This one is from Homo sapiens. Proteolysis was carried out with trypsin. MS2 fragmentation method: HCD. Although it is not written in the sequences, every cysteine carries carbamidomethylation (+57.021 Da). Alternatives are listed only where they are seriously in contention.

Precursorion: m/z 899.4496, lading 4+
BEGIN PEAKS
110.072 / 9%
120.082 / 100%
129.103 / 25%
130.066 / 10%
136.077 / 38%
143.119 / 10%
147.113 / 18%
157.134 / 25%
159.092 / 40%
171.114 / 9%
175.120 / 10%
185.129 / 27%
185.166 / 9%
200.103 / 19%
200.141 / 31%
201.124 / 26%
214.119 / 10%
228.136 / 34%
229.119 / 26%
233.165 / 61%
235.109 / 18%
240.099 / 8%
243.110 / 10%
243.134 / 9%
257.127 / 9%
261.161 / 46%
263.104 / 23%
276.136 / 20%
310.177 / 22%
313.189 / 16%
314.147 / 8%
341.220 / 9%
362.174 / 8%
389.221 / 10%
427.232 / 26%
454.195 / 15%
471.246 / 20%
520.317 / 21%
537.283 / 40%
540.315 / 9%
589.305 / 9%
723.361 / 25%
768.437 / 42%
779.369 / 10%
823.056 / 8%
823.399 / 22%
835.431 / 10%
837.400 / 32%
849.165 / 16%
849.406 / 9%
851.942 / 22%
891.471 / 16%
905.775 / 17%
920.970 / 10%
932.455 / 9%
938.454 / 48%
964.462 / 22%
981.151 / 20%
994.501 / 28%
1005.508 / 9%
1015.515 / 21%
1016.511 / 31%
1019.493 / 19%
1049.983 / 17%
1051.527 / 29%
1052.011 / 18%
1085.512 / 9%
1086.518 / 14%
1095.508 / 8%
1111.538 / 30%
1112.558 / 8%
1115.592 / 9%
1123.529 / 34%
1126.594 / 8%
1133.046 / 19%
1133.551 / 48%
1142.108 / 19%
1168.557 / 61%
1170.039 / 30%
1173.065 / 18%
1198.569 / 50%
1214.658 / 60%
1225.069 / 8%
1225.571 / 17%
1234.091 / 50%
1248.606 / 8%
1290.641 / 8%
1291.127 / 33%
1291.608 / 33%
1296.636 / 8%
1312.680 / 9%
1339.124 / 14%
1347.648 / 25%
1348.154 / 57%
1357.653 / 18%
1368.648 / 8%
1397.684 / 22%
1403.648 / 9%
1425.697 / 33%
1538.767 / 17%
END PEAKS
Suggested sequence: IAQNLDFVNLMAYDFHGSWEKVTGHNSPLYK
Match probability: 99%
Other contenders: none close
Mods: none | Calculated mass: 3593.7402 Da | Error: +8.1 ppm | Backbone bonds with an ion: 16 of 30 | Protein match: Chitotriosidase-1 (CHIT1, Q13231) | Organism: Homo sapiens | Neutral mass: 3593.769 Da
Peaks accounted for:
- 147.113: y1 +K
- 310.177: y2 +Y
- 520.317: y4 +PL
- 1016.511: y9
- 1115.592: y10 +V
- 851.942: y15^2
- 1051.527: y18^2 +DFH
- 1133.046: y19^2 +Y
- 1168.557: y20^2 +A
- 779.369: y20^3
- 1234.091: y21^2 +M
- 823.056: y21^3
- 1290.641: y22^2 +L
- 1347.648: y23^2 +N
- 185.129: b2 +IA
- 313.189: b3 +Q
- 427.232: b4 +N
- 540.315: b5 +L
- 1015.515: b9
- 129.103: y1-H2O
- 1225.069: y21-H2O^2
- 1225.571: y21-NH3^2
- 1339.124: y23-NH3^2
- 1312.680: b12-H2O
- 938.454: b16-NH3^2
- 157.134: a2
- 314.147: int(AQN)
- 362.174: int(DFV)
- 110.072: imm(H)
- 120.082: imm(F)
- 136.077: imm(Y)
- 159.092: imm(W)
- 1133.551: y19^2+i
- 1348.154: y23^2+i